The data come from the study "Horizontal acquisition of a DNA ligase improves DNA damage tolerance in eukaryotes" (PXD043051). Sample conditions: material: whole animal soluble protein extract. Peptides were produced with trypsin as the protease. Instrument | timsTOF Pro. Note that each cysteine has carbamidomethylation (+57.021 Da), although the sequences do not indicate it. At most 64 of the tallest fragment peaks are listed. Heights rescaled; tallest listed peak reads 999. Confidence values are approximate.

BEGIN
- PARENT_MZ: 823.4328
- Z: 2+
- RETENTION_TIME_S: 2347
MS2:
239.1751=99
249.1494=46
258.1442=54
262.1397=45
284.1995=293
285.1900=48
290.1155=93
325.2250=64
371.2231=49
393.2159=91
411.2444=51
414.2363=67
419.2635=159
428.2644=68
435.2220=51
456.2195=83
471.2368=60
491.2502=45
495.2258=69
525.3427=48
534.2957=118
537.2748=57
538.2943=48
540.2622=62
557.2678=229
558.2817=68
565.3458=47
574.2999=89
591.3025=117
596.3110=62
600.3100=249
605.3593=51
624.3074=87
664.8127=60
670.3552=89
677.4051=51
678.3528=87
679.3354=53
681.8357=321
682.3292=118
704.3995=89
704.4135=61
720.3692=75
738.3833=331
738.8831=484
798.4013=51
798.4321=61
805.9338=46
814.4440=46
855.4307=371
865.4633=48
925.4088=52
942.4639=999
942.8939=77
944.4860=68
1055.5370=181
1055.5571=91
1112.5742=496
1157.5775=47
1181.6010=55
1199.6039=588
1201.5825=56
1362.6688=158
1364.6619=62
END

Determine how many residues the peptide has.
16 residues.

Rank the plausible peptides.
AVLYSGISGQITHGDK
Chance of being right: 0.99

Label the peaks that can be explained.
258.1442,int SGI
262.1397,y2
284.1995,b3
456.2195,y4
534.2957,b5
557.2678,y5
591.3025,b6
600.3100,y12²⁺
670.3552,y6
681.8357,y13²⁺
704.3995,b7
738.3833,y14²⁺
738.8831,y14²⁺ isotope
798.4013,y7
855.4307,y8
942.4639,y9
1055.5571,y10
1112.5742,y11
1181.6010,y12-H2O
1199.6039,y12
1362.6688,y13

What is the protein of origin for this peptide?
SAM domain-containing protein (EDS130_LOCUS39850, A0A815PZ21, Adineta ricciae), residues 852 to 867 (other genes whose proteins hold it: 1).

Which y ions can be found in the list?
y2, y4, y5, y6, y7, y8, y9, y10, y11, y12, y13 and y14.